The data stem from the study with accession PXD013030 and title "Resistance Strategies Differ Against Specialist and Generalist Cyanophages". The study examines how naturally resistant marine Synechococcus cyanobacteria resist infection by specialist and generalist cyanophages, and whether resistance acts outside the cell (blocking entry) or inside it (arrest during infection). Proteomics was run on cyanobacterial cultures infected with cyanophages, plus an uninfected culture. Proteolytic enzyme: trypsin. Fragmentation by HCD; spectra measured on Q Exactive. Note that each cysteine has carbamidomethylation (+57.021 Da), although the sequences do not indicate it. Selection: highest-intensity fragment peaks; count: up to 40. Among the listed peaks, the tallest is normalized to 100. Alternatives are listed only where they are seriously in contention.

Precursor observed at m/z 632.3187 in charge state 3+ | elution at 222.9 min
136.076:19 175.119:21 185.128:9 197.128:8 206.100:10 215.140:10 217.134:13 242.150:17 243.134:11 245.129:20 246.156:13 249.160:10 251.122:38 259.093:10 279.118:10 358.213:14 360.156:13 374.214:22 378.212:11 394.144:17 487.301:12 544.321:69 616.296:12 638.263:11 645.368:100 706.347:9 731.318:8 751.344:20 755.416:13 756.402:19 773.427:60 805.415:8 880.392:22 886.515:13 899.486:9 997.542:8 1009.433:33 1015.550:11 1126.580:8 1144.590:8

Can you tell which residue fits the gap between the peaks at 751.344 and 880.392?
The spacing of 129.048 matches glutamate (E), whose residue mass is 129.043.

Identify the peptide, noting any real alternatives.
1. MFDPFLEELQTGIQAR - 99%

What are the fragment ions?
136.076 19 ?
175.119 21 y1
185.128 9 ?
197.128 8 ?
206.100 10 ?
215.140 10 internal LE-CO
217.134 13 internal PF-CO
242.150 17 internal LQ
243.134 11 internal LE
245.129 20 internal PF
246.156 13 y2
249.160 10 ?
251.122 38 a2
259.093 10 internal EE
279.118 10 b2
358.213 14 internal PFL
360.156 13 internal FDP
374.214 22 y3
378.212 11 y7-H2O 2+
394.144 17 b3
487.301 12 y4
544.321 69 y5
616.296 12 internal PFLEE
638.263 11 b5
645.368 100 y6
706.347 9 ?
731.318 8 ?
751.344 20 b6
755.416 13 y7-H2O
756.402 19 y7-NH3
773.427 60 y7
805.415 8 ?
880.392 22 b7
886.515 13 y8
899.486 9 ?
997.542 8 y9-H2O
1009.433 33 b8
1015.550 11 y9
1126.580 8 y10-H2O
1144.590 8 y10